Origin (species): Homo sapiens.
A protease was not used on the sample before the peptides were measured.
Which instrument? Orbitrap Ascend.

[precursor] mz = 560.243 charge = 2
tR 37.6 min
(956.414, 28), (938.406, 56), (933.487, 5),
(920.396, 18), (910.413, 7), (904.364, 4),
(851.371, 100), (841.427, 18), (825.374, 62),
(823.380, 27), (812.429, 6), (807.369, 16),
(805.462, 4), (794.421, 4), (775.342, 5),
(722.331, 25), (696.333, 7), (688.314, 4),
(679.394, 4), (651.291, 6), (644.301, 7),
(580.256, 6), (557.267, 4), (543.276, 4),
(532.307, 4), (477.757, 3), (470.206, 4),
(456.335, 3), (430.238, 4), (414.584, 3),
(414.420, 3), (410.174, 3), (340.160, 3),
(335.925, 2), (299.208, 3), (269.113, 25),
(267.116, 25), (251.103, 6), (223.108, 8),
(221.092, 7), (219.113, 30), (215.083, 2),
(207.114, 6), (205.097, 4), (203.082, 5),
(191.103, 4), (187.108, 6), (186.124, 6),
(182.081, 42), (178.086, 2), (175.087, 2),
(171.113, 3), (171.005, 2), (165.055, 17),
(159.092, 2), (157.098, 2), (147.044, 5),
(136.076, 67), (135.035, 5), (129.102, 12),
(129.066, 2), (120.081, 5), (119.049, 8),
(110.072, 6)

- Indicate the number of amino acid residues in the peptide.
  Length: 9 residues.

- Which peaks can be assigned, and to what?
  182.08: y1
269.11: y2
696.33: y6
825.37: y7
956.41: y8
580.26: b4
651.29: b5
722.33: b6
851.37: b7
938.41: b8
251.10: y2-H2O
340.16: y6-NH3++
807.37: y7-H2O
920.40: b8-H2O
267.12: a2
823.38: a7
910.41: a8
136.08: immonium Y

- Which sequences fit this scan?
  YMERAAESY
Match confidence: firm

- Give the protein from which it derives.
  General transcription factor 3C polypeptide 3 (GTF3C3, Q9Y5Q9), residues 471 to 479.

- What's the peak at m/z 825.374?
  m/z 825.374: y7, the last 7 residues (ERAAESY), charge 1+.

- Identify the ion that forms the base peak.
  The peak at m/z 851.371 comes from b7, that is, the first 7 residues (YMERAAE), charge 1+.